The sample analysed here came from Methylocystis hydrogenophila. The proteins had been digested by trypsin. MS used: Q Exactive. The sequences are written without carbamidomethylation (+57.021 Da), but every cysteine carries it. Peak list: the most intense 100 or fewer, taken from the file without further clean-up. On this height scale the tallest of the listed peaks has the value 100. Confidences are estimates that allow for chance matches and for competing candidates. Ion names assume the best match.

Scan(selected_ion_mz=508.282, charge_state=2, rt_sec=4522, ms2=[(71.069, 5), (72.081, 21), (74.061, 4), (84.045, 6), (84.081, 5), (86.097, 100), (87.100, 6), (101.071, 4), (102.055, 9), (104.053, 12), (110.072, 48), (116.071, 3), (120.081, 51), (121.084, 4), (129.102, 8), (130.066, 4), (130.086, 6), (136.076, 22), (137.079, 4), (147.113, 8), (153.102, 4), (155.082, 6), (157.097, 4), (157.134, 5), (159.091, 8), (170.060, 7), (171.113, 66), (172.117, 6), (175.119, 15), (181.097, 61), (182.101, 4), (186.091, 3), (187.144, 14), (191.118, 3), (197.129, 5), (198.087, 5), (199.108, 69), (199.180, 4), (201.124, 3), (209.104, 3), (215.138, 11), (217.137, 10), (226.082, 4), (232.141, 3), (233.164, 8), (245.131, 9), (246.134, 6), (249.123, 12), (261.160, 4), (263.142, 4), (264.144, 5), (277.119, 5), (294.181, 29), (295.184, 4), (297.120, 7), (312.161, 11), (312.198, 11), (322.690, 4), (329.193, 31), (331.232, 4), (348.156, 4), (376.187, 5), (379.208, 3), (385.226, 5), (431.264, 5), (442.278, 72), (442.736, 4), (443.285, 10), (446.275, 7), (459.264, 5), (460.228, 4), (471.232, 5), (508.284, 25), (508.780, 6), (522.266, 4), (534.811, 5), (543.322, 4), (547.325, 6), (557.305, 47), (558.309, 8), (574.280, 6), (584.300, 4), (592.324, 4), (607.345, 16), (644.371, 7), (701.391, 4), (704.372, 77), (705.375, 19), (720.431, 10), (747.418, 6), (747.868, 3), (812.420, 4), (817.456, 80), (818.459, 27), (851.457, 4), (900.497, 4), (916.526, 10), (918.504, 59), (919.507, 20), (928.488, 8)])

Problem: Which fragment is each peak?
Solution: y1 +R at 175.12 | y2 +G at 232.14 | y3 +P at 329.19 | y4 +L at 442.28 | y5 +D at 557.31 | y6 +F at 704.37 | y7 +L at 817.46 | y8 +T at 918.50 | b2 +PT at 199.11 | b4 +LF at 459.26 | y8-H2O at 900.50 | b2-H2O at 181.10 | b3-H2O at 294.18 | a2 at 171.11 | a4 at 431.26 | precursor(2+) at 508.28 | int. PG at 155.08 | int. TL-CO at 187.14 | int. TL-H2O at 197.13 | int. TL at 215.14 | int. LF-CO at 233.16 | int. LF at 261.16 | int. LFD at 376.19 | imm. T at 74.06 | imm. L/I at 86.10 | imm. F at 120.08 | imm. L/I+i at 87.10 | imm. F+i at 121.08 | a2+i at 172.12 | b2-H2O+i at 182.10 | b3-H2O+i at 295.18 | y4+i at 443.29 | y5+i at 558.31 | y6+i at 705.38 | y7+i at 818.46 | y8+i at 919.51

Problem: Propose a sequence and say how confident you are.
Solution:
  PTLFDLPGR (99%)

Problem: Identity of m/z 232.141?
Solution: It is y2 at m/z 232.141: the last 2 residues (GR), charge 1+.

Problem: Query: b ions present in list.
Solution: b2 and b4.

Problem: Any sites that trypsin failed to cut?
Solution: None present.

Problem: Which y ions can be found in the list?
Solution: y1, y2, y3, y4, y5, y6, y7 and y8.